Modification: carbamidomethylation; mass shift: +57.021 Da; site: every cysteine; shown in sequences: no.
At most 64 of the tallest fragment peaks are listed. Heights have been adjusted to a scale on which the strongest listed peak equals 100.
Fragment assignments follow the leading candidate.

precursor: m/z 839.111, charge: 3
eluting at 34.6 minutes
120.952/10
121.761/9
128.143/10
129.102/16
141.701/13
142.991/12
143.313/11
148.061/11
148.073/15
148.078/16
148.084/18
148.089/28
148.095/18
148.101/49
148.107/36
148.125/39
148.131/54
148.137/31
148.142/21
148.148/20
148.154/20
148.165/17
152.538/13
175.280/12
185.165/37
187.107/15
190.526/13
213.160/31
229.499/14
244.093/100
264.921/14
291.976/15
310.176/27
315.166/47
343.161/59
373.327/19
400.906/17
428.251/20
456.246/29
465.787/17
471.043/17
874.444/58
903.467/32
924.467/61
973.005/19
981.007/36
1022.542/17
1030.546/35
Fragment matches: [(310.176, "y2 +YK"), (903.467, "y8"), (924.467, "y17++"), (981.007, "y18++ +L"), (1030.546, "y19++ +V"), (244.093, "b3 +GAD"), (343.161, "b4 +V"), (456.246, "b5 +L"), (129.102, "y1-H2O"), (315.166, "a4"), (428.251, "a5")]
Putative IDs: {"GADVLVLTSGQTDNKIHGTANIYK": "90%"}
Protein match: Uncharacterized protein YahO (yahO, P75694)
Taxon: Escherichia coli
Stretches of unproven order: G1-D3, T8-I16, H17-I22, Y23-K24

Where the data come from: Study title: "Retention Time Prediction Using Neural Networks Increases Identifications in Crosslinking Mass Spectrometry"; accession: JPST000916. Species: Escherichia coli. Sample details: material: Fanconi anaemia monoubiquitin ligase complex; extract: SCX fractionation; fraction: SCX 25 to 28. Cleavage enzyme: trypsin. The mass spectrometer used for acquisition was Q Exactive.